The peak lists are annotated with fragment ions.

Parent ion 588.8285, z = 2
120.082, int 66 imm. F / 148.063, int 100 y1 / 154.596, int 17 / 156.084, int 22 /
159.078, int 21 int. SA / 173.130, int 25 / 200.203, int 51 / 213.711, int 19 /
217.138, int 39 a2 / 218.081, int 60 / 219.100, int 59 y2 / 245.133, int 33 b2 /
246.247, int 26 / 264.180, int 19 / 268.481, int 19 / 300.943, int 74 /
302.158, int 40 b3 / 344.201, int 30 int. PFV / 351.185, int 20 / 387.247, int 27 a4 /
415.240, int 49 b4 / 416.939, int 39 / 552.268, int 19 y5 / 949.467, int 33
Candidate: IMGLLPFVSAE
Confidence in the match: secure
Intensity explained: 53% | Bond coverage: 6 of 10 | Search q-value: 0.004 | From protein: Small ribosomal subunit protein bS18 (rpsR, A0AAW9K6A3) | Position in protein: 68-78 | Precursor neutral mass: 1175.642 Da | Order not fixed by the main ion series: I1-M2, L5-P6, F7-S9

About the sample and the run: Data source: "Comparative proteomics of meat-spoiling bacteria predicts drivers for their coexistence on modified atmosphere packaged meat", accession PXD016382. Recorded for this sample: material: bacterial cells; medium: meat simulation medium; time: exponential growth phase. Proteins were proteolysed with trypsin. Fragmentation: HCD; instrument: Q Exactive HF-X.